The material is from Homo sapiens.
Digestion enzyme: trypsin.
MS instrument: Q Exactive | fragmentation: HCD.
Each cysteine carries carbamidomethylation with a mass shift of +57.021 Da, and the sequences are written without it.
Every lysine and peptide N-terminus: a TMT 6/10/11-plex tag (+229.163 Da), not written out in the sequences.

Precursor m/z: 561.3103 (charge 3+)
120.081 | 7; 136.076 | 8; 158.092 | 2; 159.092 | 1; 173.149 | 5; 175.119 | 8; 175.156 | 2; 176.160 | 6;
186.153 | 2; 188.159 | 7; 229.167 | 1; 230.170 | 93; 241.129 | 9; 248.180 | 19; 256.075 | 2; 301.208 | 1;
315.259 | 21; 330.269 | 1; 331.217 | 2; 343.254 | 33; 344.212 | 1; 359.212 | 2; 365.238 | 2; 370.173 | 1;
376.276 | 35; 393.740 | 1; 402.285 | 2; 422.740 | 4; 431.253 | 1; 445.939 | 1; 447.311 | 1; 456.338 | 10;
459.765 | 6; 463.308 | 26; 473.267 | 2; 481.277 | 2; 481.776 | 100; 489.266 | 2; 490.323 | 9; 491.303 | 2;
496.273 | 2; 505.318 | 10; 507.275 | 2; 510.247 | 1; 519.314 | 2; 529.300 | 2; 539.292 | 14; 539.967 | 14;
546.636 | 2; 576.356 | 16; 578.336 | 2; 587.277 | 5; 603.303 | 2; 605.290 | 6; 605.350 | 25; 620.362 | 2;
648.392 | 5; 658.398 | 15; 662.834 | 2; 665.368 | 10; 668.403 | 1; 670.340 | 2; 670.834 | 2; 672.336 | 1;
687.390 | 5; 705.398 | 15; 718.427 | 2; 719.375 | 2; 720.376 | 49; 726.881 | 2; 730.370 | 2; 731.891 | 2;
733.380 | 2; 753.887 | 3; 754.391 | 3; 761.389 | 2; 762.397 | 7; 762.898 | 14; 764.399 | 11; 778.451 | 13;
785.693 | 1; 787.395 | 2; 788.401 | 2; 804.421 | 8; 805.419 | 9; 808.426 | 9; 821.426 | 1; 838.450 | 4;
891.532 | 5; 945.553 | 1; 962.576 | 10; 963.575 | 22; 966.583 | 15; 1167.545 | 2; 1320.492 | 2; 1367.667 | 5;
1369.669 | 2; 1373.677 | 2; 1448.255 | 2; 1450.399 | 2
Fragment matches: 376.276 [y1 +K], 505.318 [y2 +E], 576.356 [y3 +A], 705.398 [y4 +E], 431.253 [y5 2+ +R], 481.776 [y6 2+ +T], 539.292 [y7 2+ +D], 670.340 [y9 2+ +FD], 343.254 [b1 +L], 490.323 [b2 +F], 605.350 [b3 +D], 720.376 [b4 +D], 821.426 [b5 +T], 489.266 [b6 2+ +R], 687.390 [y4-H2O], 422.740 [y5-NH3 2+], 473.267 [y6-NH3 2+], 315.259 [a1], 120.081 [imm(F)], 230.170 [whole tag]
Sequences that fit: {"LFDDTREAEK": 0.99}
Species: Homo sapiens | Measured neutral mass: 1680.909 Da | Residues whose order the peaks leave open: none